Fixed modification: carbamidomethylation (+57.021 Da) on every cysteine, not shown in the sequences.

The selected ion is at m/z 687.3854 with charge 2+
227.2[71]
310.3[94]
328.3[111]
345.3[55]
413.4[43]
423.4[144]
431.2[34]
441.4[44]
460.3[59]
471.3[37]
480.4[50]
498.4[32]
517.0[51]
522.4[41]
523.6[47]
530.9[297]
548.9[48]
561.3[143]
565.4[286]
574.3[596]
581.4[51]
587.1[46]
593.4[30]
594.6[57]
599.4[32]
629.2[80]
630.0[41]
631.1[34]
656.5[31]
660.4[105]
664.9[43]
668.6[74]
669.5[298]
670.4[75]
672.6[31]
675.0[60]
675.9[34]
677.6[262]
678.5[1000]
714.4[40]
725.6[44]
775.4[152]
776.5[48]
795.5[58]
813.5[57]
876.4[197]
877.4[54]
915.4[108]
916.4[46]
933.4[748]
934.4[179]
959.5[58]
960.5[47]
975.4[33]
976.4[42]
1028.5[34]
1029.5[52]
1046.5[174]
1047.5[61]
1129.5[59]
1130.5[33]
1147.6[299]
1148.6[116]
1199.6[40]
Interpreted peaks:
m/z 227.2: b2
m/z 310.3: b3-H2O
m/z 328.3: b3
m/z 345.3: y3
m/z 413.4: a4
m/z 423.4: b4-H2O
m/z 441.4: b4
m/z 460.3: y4
m/z 480.4: b5-H2O
m/z 498.4: b5
m/z 561.3: y5
m/z 565.4: y11-H2O(2+)
m/z 574.3: y11(2+)
m/z 581.4: b6-H2O
m/z 599.4: b6
m/z 660.4: y6
m/z 678.5: precursor-H2O(2+)
m/z 714.4: b7
m/z 775.4: y7
m/z 776.5: y7 13C
m/z 795.5: b8-H2O
m/z 813.5: b8
m/z 876.4: y8
m/z 877.4: y8 13C
m/z 915.4: y9-H2O
m/z 933.4: y9
m/z 934.4: y9 13C
m/z 1028.5: y10-H2O
m/z 1046.5: y10
m/z 1047.5: y10 13C
m/z 1129.5: y11-H2O
m/z 1147.6: y11
m/z 1148.6: y11 13C
m/z 1199.6: b12
Top hit: LITIGTDVTDGLR [confident, 99%]
Mods: none | Monoisotopic mass: 1372.7562 Da

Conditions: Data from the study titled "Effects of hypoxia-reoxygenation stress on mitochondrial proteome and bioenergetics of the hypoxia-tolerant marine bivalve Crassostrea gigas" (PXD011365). Species: Magallana gigas. Conditions of this sample: material: gill mitochondria; extract: phosphoprotein-enriched mitochondrial proteins. Digestion enzyme: trypsin. Fragment tolerance: 0.5 m/z.